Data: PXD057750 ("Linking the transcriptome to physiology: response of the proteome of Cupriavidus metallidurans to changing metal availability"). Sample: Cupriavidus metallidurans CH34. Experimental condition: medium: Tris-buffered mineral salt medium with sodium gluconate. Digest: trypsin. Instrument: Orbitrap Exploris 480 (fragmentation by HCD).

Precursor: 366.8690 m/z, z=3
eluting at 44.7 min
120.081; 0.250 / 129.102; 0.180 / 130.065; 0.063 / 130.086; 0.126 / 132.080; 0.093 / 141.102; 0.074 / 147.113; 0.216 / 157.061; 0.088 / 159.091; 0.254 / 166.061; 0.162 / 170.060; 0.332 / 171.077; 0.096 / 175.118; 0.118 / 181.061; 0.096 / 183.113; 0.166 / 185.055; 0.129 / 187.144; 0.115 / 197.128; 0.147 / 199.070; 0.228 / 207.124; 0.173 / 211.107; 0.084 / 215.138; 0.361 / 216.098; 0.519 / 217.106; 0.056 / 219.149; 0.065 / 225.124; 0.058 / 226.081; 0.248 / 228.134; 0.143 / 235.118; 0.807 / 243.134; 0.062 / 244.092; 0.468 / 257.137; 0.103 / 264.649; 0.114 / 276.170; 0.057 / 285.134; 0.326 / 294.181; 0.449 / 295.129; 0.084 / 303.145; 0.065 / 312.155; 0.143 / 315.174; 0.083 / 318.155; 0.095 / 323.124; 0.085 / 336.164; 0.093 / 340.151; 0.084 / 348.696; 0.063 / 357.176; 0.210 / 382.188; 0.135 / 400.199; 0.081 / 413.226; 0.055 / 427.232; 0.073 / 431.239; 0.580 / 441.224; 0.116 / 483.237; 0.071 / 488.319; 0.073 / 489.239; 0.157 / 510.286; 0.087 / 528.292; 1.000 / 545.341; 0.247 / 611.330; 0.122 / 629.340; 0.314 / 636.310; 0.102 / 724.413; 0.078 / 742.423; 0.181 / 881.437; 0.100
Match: INELTPHFK
Match confidence: 0.99
Modified residues: none; Chemical formula: C51H79N13O14; Mass error: -1.6 ppm; Explained intensity: 41%; Backbone bonds with an ion: 7 of 8; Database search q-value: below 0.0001; From protein: Small ribosomal subunit protein uS15 (rpsO, Q1LPW9); Protein positions: 36-44; Species: Cupriavidus metallidurans
Annotation: y1 = 147.113; y2 = 294.181; y3 = 431.239; y4 = 528.292; y4++ = 264.649; y5 = 629.340; y5++ = 315.174; y6 = 742.423; b2 = 228.134; b3 = 357.176; y1-H2O = 129.102; y1-NH3 = 130.086; y2-H2O = 276.170; y3-H2O = 413.226; y5-H2O = 611.330; y6-H2O = 724.413; y7-H2O++ = 427.232; b2-NH3 = 211.107; b3-NH3 = 340.151; TPH-H2O internal = 318.155; TPH internal = 336.164; PHF internal = 382.188; TPHF internal = 483.237; immonium F = 120.081